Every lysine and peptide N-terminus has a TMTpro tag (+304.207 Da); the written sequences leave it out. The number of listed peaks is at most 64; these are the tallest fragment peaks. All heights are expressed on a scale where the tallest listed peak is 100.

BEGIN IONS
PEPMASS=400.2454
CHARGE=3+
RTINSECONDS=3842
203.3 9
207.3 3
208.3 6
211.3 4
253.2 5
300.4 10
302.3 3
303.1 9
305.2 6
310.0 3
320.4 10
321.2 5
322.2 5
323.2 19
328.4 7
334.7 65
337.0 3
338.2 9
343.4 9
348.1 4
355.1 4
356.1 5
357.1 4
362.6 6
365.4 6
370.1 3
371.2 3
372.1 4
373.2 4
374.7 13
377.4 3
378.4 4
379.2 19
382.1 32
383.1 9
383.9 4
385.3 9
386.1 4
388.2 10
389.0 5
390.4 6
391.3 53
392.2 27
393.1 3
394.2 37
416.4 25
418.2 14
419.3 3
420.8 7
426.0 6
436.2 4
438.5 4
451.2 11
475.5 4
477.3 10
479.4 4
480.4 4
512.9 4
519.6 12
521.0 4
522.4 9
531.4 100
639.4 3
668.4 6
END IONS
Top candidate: LIHDGLAR (98%)
Formula: C47[13C]7H92N14[15N]2O14 | Calculated monoisotopic mass: 1197.7154 Da | Share of listed intensity explained: 44% | Source protein: Small ribosomal subunit protein eS12 (Rps12, P63323) | Position in protein: 26-33 | Species: Mus musculus | Precursor neutral mass: 1197.714 Da | Cleavage: one end was not made by the enzyme | Stretches of unproven order: H3-D4, G5-L6, A7-R8
Peak labels: 416.4 y4, 334.7 y6 2+, 391.3 y7 2+, 418.2 b1, 477.3 b6 2+, 390.4 a1, 531.4 y5 or b2, 394.2 p-H2O 3+, 419.3 b1 isotope

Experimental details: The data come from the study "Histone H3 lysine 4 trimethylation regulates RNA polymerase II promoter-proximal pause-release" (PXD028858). Taxon: Mus musculus. Protease used: trypsin. The instrument in this experiment was Orbitrap Fusion Lumos; ions were fragmented by CID. Fragment tolerance: 0.5 m/z.